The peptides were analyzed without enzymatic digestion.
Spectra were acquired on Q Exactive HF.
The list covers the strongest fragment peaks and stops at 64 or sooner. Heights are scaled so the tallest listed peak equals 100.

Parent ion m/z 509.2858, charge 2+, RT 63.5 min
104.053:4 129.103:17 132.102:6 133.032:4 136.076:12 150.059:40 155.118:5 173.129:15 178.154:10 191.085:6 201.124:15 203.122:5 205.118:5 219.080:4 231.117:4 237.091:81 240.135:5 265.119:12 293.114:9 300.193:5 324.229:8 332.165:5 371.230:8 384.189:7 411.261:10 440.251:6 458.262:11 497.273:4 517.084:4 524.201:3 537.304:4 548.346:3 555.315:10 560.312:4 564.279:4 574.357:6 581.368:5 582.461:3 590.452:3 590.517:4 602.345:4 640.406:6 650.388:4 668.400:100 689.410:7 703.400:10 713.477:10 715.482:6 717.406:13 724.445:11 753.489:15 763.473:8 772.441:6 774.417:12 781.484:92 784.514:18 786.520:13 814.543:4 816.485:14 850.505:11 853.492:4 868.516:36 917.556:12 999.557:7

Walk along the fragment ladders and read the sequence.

The precursor ion (m/z 509.2858, charge 2+) has a neutral mass of 1016.557 Da.

Beginning at water plus a proton (19.018), read the y ions from the C-terminus:
y1 150.059: +131.041 = M
y2 237.091: +87.032 = S
y 560.312: +323.221 = an unread stretch
MH+ exceeds the last y ion by 457.25, corresponding to an unread stretch

b series, read from the N-terminus, beginning at a proton (1.007):
b 371.230: +370.223 = an unread stretch
b 458.262: +87.032 = S
b 555.315: +97.053 = P
b 668.400: +113.085 = L/I
b 781.484: +113.084 = L/I
b 868.516: +87.032 = S
MH+ less water exceeds the last b ion by 131.04, corresponding to M

From these steps alone: {370.223}SPLLSM. Read L as L or I.

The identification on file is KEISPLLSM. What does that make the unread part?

370.223 Da is KEI, whose residues add up to 370.222.
Total: 1016.558 Da calculated, 1016.557 Da from the precursor.

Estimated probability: 0.99
Annotation:
immonium M: 104.053
y1: 150.059
IS-28 internal: 173.129
IS internal: 201.124
y2-18: 219.080
y2: 237.091
b2-18: 240.135
PLL internal: 324.229
y3-18: 332.165
b3: 371.230
ISPL internal: 411.261
b4-18: 440.251
b4: 458.262
b5-18: 537.304
b5: 555.315
y5: 560.312
a6: 640.406
b6-18: 650.388
b6: 668.400
a7: 753.489
b7-18: 763.473
b7: 781.484
b8-18: 850.505
b8: 868.516